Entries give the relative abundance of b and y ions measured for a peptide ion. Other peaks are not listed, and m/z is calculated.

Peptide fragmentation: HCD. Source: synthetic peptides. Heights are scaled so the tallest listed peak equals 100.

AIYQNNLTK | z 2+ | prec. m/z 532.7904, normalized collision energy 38
147.113,29 (y1)
185.128,55 (b2)
248.160,49 (y2)
361.245,23 (y3)
475.287,33 (y4)
589.330,70 (y5)
717.389,54 (y6)
880.452,100 (y7)

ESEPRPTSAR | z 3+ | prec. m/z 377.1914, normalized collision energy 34
175.119,18 (y1)
217.082,2 (b2)
246.156,2 (y2)
266.148,2 (y5^2+)
333.188,8 (y3)
344.198,9 (y6^2+)
392.725,100 (y7^2+)
434.236,7 (y4)
500.762,6 (y9^2+)
531.289,34 (y5)

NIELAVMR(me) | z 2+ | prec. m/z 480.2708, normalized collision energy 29
189.135,7 (y1)
228.134,21 (b2)
320.175,5 (y2)
357.177,11 (b3)
419.243,8 (y3)
490.281,23 (y4)
603.365,38 (y5)
732.407,100 (y6)

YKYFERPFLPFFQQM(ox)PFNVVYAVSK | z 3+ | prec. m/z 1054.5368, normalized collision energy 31
147.113,11 (y1)
234.145,49 (y2)
292.166,26 (b2)
333.213,18 (y3)
404.250,26 (y4)
455.229,11 (b3)
562.311,11 (y10^2+)
566.285,4 (b8^2+)
567.314,46 (y5)
622.827,12 (b9^2+)
666.382,29 (y6)
671.353,14 (b10^2+)
744.887,17 (b11^2+)
763.887,3 (y13^2+)
765.451,9 (y7)
818.422,15 (b12^2+)
879.493,18 (y8)
882.451,18 (b13^2+)
887.441,17 (b6)
946.480,19 (b14^2+)
959.482,7 (y16^2+)
1019.998,16 (b15^2+)
1026.562,10 (y9)
1123.615,100 (y10)
1131.562,9 (b8)
1244.646,62 (b9)
1270.650,16 (y11)
1398.709,10 (y12)
1435.722,7 (y23^2+)
1488.767,16 (b11)
1526.767,4 (y13)
1635.836,14 (b12)
1673.836,3 (y14)
1763.894,10 (b13)

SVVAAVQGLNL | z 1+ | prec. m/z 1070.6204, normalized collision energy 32
187.108,13 (b2)
246.145,10 (y2)
286.176,25 (b3)
357.213,45 (b4)
428.250,100 (b5)
527.319,25 (b6)
544.309,16 (y5)
643.377,7 (y6)
655.377,7 (b7)
712.399,30 (b8)
825.483,7 (b9)

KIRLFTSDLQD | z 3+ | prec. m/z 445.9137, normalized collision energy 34
134.045,63 (y1)
242.186,2 (b2)
262.103,3 (y2)
329.724,1 (b5^2+)
380.247,4 (b6^2+)
398.287,4 (b3)
423.763,6 (b7^2+)
481.277,100 (b8^2+)
511.371,2 (b4)
537.819,10 (b9^2+)
658.440,7 (b5)
759.488,2 (b6)
846.520,4 (b7)
961.547,61 (b8)
1074.631,2 (b9)

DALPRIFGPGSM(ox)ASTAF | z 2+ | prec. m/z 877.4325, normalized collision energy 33
166.086,55 (y1)
187.071,57 (b2)
237.123,50 (y2)
300.155,38 (b3)
338.171,12 (y3)
425.203,6 (y4)
484.272,3 (b9^2+)
512.782,5 (b10^2+)
553.309,33 (b5)
556.298,21 (b11^2+)
629.816,18 (b12^2+)
665.335,20 (b13^2+)
666.393,33 (b6)
727.858,9 (y14^2+)
813.462,100 (b7)
870.483,72 (b8)
884.382,9 (y9)
967.536,6 (b9)
1024.557,27 (b10)
1111.589,30 (b11)
1258.625,13 (b12)
1329.662,13 (b13)
1416.694,5 (b14)
1454.710,6 (y14)

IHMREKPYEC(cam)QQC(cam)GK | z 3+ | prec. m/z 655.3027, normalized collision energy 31
147.113,22 (y1)
204.134,44 (y2)
251.150,89 (b2)
364.165,33 (y3)
398.218,33 (b6^2+)
446.745,11 (b7^2+)
492.223,22 (y4)
528.276,33 (b8^2+)
585.239,56 (y9^2+)
592.798,33 (b9^2+)
620.282,11 (y5)
649.287,33 (y10^2+)
672.813,22 (b10^2+)
736.842,22 (b11^2+)
780.313,56 (y6)
791.859,11 (y12^2+)
795.429,78 (b6)
800.872,22 (b12^2+)
857.379,100 (y13^2+)
880.887,11 (b13^2+)
909.355,67 (y7)
925.908,33 (y14^2+)
1072.419,33 (y8)
1169.471,22 (y9)

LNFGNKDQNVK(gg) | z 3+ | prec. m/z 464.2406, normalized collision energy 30
228.134,63 (b2)
261.156,100 (y1)
360.224,18 (y2)
375.203,3 (b3)
395.198,3 (b7^2+)
423.227,4 (y6^2+)
474.267,4 (y3)
480.249,17 (y7^2+)
508.760,10 (y8^2+)
516.249,3 (b9^2+)
565.783,4 (b10^2+)
582.294,26 (y9^2+)
717.353,4 (y5)
789.389,4 (b7)
845.448,5 (y6)
917.448,2 (b8)
959.490,4 (y7)
1016.512,8 (y8)